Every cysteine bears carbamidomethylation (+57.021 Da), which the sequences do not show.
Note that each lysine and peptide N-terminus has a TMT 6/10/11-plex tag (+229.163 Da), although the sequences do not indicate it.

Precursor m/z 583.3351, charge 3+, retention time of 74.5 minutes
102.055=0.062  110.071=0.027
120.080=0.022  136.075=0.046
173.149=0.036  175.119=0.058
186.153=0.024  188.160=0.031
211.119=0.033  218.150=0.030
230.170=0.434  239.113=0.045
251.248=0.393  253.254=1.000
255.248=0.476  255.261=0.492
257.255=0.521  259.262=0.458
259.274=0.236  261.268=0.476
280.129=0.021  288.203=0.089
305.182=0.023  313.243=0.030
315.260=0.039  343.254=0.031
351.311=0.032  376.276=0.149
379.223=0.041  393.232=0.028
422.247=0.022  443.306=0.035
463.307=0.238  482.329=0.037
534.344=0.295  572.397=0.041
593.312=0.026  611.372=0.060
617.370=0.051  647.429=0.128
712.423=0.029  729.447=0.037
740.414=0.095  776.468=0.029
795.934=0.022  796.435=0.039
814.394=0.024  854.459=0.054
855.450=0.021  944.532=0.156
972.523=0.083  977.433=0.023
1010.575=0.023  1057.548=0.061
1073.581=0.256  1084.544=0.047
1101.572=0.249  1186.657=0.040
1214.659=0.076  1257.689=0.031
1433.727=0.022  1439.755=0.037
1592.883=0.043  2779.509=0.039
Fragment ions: 102.055 is imm E, 230.170 is cleaved tag, 315.260 is a1, 343.254 is b1, 376.276 is y1, 379.223 is b4^2+, 463.307 is y2, 482.329 is b2-NH3, 534.344 is y3, 611.372 is b3-NH3, 647.429 is y4, 740.414 is b4-NH3, 776.468 is y5, 854.459 is b5-NH3, 944.532 is a6, 972.523 is b6, 1073.581 is a7, 1084.544 is b7-NH3, 1101.572 is b7, 1186.657 is a8, 1214.659 is b8
Shortlist:
#1 LREENTELASK	99%
Modified residues: only the fixed ones | Chemical formula: C69[13C]8H132N18[15N]2O25 | Precursor error: -2.7 ppm | Explained intensity: 33% | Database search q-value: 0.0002 | From protein: Beta-taxilin (MGAL_10B076105, A0A8B6EQC4) | Location: 440-450 | Organism: Mytilus galloprovincialis | Order taken from the database: R2-E4, N5-T6

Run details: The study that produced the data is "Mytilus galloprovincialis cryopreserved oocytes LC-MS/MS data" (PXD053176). Organism of origin: Mytilus galloprovincialis. Sample conditions: material: oocytes; multiplexed conditions: seawater control, DMSO 1.5 M, ethylene glycol 1.5 M, each cryoprotectant with flash freezing or monitored slow freezing; fraction: 3. Enzyme used for proteolysis: trypsin. The measurements were made on LTQ Orbitrap Elite.